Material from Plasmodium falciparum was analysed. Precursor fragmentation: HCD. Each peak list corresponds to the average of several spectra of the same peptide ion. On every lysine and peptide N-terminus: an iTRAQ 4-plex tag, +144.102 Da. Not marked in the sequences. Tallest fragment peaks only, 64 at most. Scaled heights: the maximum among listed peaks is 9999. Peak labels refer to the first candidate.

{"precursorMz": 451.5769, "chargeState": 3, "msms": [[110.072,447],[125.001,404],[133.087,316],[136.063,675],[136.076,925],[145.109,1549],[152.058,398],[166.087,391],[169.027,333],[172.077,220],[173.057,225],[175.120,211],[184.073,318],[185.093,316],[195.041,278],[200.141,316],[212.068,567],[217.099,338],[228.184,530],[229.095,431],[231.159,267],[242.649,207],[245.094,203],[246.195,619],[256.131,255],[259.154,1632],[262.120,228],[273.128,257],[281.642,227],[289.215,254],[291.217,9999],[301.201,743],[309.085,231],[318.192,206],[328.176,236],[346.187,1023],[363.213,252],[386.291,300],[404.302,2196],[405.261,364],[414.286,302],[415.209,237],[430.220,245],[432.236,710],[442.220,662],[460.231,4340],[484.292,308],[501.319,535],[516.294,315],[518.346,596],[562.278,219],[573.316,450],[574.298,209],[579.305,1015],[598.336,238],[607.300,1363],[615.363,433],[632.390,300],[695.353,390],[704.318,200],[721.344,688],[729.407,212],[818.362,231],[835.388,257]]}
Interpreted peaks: 145.109 whole tag; 229.095 int. NN; 231.159 a1; 259.154 b1; 262.120 int. NF; 291.217 y1; 318.192 a2; 328.176 b2-H2O; 346.187 b2; 386.291 y2-H2O; 404.302 y2; 432.236 a3; 442.220 b3-H2O; 460.231 b3; 501.319 y3-NH3; 518.346 y3; 579.305 a4; 607.300 b4; 615.363 y4-NH3; 632.390 y4; 704.318 b5-NH3; 721.344 b5; 729.407 y5-NH3; 818.362 b6-NH3; 835.388 b6
Leading candidate: NSNFNNNIK [0.99]
Modifications: only the fixed ones
Molecular formula: C52[13C]6H93N17[15N]2O18
Backbone bonds with an ion: 8 of 8